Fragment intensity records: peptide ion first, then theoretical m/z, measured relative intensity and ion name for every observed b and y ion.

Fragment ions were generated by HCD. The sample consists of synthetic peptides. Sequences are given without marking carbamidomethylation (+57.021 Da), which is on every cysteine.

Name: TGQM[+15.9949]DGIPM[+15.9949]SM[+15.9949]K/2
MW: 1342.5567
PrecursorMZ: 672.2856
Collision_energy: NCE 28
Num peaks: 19
147.113 3 y1
159.076 4 b2
287.135 10 b3
294.148 2 y2
381.180 11 y3
434.170 8 b4
528.216 3 y4
529.222 4 y9++
549.197 7 b5
593.251 3 y10++
606.219 4 b6
621.762 2 y11++
625.268 100 y5
719.303 11 b7
738.352 3 y6
795.374 12 y7
910.401 14 y8
963.391 2 b9
1057.436 10 y9

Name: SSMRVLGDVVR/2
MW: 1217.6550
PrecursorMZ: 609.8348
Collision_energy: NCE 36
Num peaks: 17
175.071 3 b2
175.119 72 y1
274.187 3 y2
373.256 58 y3
423.711 2 b8++
462.213 8 b4
488.283 6 y4
522.803 3 y9++
545.304 18 y5
561.281 2 b5
658.388 31 y6
674.365 3 b6
731.387 2 b7
757.457 30 y7
846.414 100 b8
945.482 29 b9
1044.551 14 b10

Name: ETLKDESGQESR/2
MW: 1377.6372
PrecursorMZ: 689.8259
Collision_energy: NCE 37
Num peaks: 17
175.119 9 y1
231.098 15 b2
262.151 25 y2
391.194 3 y3
518.239 25 y9++
519.252 2 y4
559.254 1 b10++
574.781 6 y10++
576.274 12 y5
587.304 3 b5
625.305 3 y11++
663.306 37 y6
716.346 1 b6
792.348 46 y7
907.375 100 y8
1035.470 34 y9
1148.554 9 y10

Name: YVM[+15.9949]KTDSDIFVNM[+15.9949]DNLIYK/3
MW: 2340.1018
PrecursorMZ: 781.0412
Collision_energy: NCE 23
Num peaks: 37
147.113 16 y1
263.139 6 b2
310.176 51 y2
410.174 5 b3
423.260 16 y3
456.728 3 y7++
478.705 19 b8++
513.750 35 y8++
535.247 33 b9++
538.269 7 b4
563.284 31 y9++
608.781 45 b10++
636.818 27 y10++
639.317 2 b5
650.387 6 y5
658.316 14 b11++
693.360 2 y11++
715.337 7 b12++
765.414 24 y6
788.855 9 b13++
841.376 3 b7
846.368 2 b14++
903.390 3 b15++
912.450 23 y7
956.403 31 b8
959.932 15 b16++
966.475 2 y16++
1016.474 6 b17++
1026.492 100 y8
1039.992 5 y17++
1069.487 58 b9
1089.526 2 y18++
1098.005 2 b18++
1125.561 33 y9
1216.555 36 b10
1272.629 14 y10
1315.624 13 b11

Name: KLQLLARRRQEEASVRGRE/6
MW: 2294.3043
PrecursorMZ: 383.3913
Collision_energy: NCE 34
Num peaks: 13
148.060 17 y1
242.186 10 b2
259.146 3 y4++
304.162 7 y2
308.680 10 y5++
352.196 38 y6++
361.183 41 y3
387.714 100 y7++
439.560 24 y11+++
452.236 41 y8++
491.594 10 y12+++
517.284 17 y4
580.786 10 y10++

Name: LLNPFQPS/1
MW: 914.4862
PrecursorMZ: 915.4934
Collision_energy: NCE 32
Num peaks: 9
106.050 19 y1
203.103 26 y2
227.175 52 b2
331.161 28 y3
341.218 100 b3
438.271 30 b4
575.282 59 y5
585.340 33 b5
713.398 69 b6

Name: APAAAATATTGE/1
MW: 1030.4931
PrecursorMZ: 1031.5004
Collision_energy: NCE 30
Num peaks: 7
240.134 50 b3
311.171 72 b4
382.208 100 b5
453.246 63 b6
554.293 63 b7
625.330 33 b8
726.378 30 b9

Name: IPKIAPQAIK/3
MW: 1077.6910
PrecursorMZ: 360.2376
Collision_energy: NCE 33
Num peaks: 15
147.113 86 y1
211.144 7 b2
260.197 26 y2
278.676 13 y5++
331.234 47 y3
339.239 35 b3
434.784 12 y8++
452.323 7 b4
459.293 12 y4
483.311 7 y9++
523.360 17 b5
556.345 100 y5
627.382 65 y6
740.466 74 y7
868.561 21 y8